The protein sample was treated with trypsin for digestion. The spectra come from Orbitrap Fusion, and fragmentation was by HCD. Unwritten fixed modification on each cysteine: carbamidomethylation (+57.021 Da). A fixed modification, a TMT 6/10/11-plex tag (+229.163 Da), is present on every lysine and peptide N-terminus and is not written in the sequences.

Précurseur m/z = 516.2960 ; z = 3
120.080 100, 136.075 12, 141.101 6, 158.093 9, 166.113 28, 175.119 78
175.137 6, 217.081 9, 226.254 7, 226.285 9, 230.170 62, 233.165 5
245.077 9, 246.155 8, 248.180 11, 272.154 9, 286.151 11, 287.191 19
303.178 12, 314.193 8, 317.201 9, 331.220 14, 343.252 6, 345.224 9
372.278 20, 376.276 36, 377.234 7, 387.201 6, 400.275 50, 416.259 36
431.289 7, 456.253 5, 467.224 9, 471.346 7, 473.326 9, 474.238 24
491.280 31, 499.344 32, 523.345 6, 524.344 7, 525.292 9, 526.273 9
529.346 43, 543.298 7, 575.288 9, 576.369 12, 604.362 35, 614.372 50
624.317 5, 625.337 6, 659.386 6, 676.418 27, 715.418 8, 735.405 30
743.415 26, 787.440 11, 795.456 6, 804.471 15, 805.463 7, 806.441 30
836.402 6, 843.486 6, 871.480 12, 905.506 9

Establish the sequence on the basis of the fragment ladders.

Precursor m/z 516.2960 at 3+ works out to 1545.866 Da neutral mass.

y series, read from the C-terminus, starting from water plus a proton (19.018):
y1 175.119: +156.101 = R
y2 331.220: +156.101 = R
y4 543.298: +212.078 = a mass that would fit D + P
Last y ion to whole peptide (MH+): 1003.58 = a stretch that the mass alone does not identify

b-ion series, N-terminus onward, starting at 1.007 (a proton):
b1 377.234: +376.227 = F with the terminal +229.16
b2 491.280: +114.046 = N
b3 604.362: +113.082 = L/I
b4 735.405: +131.043 = M
b5 806.441: +71.036 = A
b6 905.506: +99.065 = V

The complement of y 543.298 lies 99.08 from b 905.506: V

Reading, N- to C-terminus: FNLMAVV[212.078 Da]RR (unresolved stretches are given as masses). Each L may be isoleucine.

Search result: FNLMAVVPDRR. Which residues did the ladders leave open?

212.078 = PD (calculated 212.080)
Its calculated mass is 1545.865 Da, and the precursor gives 1545.866.

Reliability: 99%
Labelled peaks: {"Imm-F": 120.080, "y1-NH3+": 158.093, "y2++": 166.113, "y1+": 175.119, "intact tag": 230.170, "y4++": 272.154, "y2-NH3+": 314.193, "y2+": 331.220, "b1+": 377.234, "b2+": 491.280, "y4-H2O+": 525.292, "y4-NH3+": 526.273, "y4+": 543.298, "a3+": 576.369, "b3+": 604.362, "y5-NH3+": 625.337, "b4+": 735.405, "b5+": 806.441, "b6+": 905.506}